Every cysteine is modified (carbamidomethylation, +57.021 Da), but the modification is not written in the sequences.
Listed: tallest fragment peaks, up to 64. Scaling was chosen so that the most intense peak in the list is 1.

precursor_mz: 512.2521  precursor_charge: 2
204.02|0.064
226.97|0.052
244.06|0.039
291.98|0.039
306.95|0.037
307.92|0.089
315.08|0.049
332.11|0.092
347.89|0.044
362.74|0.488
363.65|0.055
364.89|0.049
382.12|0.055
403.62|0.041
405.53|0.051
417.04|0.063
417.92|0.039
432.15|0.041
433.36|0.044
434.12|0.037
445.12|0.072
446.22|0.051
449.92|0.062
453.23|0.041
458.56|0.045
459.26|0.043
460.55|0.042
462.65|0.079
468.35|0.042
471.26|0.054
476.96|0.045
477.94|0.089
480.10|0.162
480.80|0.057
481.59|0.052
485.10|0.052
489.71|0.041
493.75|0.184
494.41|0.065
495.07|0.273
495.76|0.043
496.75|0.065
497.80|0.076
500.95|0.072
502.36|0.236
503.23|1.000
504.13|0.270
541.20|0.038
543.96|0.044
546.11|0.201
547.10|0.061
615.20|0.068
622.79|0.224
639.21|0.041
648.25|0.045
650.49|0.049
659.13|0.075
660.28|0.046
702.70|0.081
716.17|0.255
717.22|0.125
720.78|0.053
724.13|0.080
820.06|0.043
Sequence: CM[Oxidation]GLTIQGK
Chance of being right: 0.99
Calculated monoisotopic mass: 1022.4889 Da
Mass error: +0.7 ppm
Intensity explained: 32%
Bonds covered: 5 of 8
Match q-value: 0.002
Neutral mass: 1022.490 Da
Residues whose order the peaks leave open: C1-M2, G3-L4, G8-K9
Explained peaks: 503.23 -> prec-H2O(2+); 716.17 -> y7; 546.11 -> y5; 717.22 -> y7 13C; 332.11 -> y3; 477.94 -> b4; 307.92 -> b2; 445.12 -> y4; 204.02 -> y2; 547.10 -> y5 13C

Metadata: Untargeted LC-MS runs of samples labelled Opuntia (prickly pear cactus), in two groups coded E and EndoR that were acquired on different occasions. Proteins were digested with trypsin. Tandem mass spectra were obtained by CID. Fragment tolerance: 0.5 m/z.